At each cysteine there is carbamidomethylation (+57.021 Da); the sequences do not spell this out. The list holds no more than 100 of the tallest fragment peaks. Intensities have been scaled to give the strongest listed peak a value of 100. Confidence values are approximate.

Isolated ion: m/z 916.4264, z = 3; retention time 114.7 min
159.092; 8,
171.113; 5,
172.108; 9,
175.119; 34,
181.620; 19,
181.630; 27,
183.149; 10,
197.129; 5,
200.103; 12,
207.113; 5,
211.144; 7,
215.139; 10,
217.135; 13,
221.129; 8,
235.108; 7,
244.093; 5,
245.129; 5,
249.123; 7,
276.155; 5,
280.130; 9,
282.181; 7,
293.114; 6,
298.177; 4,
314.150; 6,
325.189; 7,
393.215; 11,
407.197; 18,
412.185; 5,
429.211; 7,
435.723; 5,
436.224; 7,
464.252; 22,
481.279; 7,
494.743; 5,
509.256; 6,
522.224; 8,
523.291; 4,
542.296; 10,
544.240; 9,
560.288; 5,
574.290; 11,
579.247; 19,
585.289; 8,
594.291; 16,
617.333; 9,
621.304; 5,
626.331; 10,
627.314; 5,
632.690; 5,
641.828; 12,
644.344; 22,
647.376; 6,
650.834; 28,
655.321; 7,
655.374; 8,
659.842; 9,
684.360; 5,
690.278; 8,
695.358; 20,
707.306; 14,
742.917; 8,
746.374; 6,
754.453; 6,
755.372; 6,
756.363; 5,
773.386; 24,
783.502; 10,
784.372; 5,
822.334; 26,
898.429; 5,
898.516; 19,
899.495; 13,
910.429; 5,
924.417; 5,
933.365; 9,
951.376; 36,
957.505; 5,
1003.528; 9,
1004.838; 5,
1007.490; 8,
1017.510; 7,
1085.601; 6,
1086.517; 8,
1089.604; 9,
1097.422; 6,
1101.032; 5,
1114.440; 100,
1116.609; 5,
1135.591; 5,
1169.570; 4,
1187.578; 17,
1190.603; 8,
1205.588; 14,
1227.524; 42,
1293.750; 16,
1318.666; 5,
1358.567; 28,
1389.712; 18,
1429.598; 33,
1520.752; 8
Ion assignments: y(9) = 1114.440, y(10) = 1227.524, y(8) = 951.376, y(12) = 1429.598, y(11) = 1358.567, y(7) = 822.334, b(7) = 773.386, b(5)-17 = 464.252, b(6) = 644.344, y(5) = 579.247, b(13) = 1389.712, y(3) = 407.197, b(11)-18 = 1187.578, y(6) = 707.306, b(11) = 1205.588, int(PF-28) = 217.135, b(2) = 200.103, b(4)-17 = 393.215, int(PLAYE) = 574.290, b(6)-18 = 626.331, int(TL) = 215.139, int(PL-28) = 183.149, b(3)-17 = 280.130, int(PFSTLA) = 617.333, a(2) = 172.108, y(8)-18 = 933.365, y(6)-17 = 690.278, y(4) = 522.224, b(14) = 1520.752, int(AY) = 235.108, int(APL) = 282.181, b(5) = 481.279, int(PL) = 211.144, b(9) = 1017.510, int(YE) = 293.114, y(9)-17 = 1097.422, b(7)-18 = 755.372, int(PF) = 245.129, int(TL-18) = 197.129, b(6)-17 = 627.314, precursor-18^3 = 910.429, b(7)-17 = 756.363, b(12) = 1318.666, y(2) = 276.155, int(DQ) = 244.093, int(AY-28) = 207.113
Candidate sequences:
- QAPLAYEPFSTLAMIYEDQGDMEK (confident)
Mods: none; Monoisotopic mass: 2746.2506 Da; Matched intensity: 58%; Bond coverage: 17 of 23; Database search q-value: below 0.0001; Measured neutral mass: 2746.257 Da; Residues the ladder does not order: Q1-A2, P3-A5, P8-F9, S10-T11, E23-K24

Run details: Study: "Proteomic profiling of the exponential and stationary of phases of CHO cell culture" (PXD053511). organism=Cricetulus griseus. Sample conditions: strain: CHO-K1GS (non-antibody producing); material: cell pellet; medium: CD FortiCHO with 4 mM L-glutamine; treatment: cycloheximide before harvest; dose: 100 µg/ml for 5 min; time: 96 h (exponential phase). The peptides come from proteins digested with trypsin. For these measurements the instrument was Orbitrap Eclipse and fragmentation was done by HCD.